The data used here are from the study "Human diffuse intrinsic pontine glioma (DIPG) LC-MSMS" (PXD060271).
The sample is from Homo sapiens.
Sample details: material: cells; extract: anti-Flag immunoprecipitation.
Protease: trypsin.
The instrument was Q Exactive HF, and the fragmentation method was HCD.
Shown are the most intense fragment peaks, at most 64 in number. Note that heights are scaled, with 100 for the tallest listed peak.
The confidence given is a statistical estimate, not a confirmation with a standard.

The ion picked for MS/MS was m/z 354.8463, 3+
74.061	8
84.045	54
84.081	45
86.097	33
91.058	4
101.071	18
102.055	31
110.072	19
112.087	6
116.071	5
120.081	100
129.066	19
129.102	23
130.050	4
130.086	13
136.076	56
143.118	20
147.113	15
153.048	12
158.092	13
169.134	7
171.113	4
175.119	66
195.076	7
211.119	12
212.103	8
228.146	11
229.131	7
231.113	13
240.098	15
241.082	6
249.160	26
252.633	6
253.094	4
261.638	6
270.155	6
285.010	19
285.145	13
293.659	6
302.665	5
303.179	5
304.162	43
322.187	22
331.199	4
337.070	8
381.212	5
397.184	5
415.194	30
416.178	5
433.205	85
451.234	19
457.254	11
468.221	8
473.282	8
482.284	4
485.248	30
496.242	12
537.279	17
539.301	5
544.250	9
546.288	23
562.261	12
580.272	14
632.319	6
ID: KDHSVDSFK (confidence 95%)
Mods: none
Calculated monoisotopic mass: 1061.5142 Da
Mass error: +2.7 ppm
Bonds covered: 4 of 8
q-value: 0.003
Protein's organism: Homo sapiens
Fragment matches: immonium F at 120.081 | immonium K-NH3 at 84.081 | y1-H2O+ at 129.102 | immonium H at 110.072 | y1+ at 147.113 | y1-NH3+ at 130.086 | y4+ at 496.242 | b4+ at 468.221 | y1++ at 74.061 | y3+ at 381.212